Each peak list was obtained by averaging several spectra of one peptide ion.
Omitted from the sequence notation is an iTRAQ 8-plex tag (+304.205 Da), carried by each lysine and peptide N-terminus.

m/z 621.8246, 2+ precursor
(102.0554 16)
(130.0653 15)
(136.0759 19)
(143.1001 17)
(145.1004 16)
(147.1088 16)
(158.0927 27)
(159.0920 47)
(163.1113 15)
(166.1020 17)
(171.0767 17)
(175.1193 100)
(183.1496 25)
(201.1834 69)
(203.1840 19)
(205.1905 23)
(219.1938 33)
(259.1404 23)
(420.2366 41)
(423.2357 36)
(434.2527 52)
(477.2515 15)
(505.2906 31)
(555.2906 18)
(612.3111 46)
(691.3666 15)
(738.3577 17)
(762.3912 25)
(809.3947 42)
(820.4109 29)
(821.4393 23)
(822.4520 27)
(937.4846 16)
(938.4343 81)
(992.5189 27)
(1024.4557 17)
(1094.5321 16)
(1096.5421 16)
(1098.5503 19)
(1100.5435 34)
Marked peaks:
  175.1193 y(1)
  423.2357 y(3)
  738.3577 y(5)
  809.3947 y(6)
  434.2527 b(1)
  505.2906 b(2)
  691.3666 b(3)
  820.4109 b(4)
  158.0927 y(1)-NH3
  259.1404 y(2)-NH3
  102.0554 immonium E
  159.0920 immonium W
Potential peptides:
* EAWEFTR (secure, 99%)
Backbone bonds with an ion: 5 of 6; Source protein: Low specificity L-threonine aldolase (ltaE, P75823); Residues: 151-157; Species: Escherichia coli; Residues whose order the peaks leave open: F5-T6

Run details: Taxon: Escherichia coli. The method of fragmentation was HCD.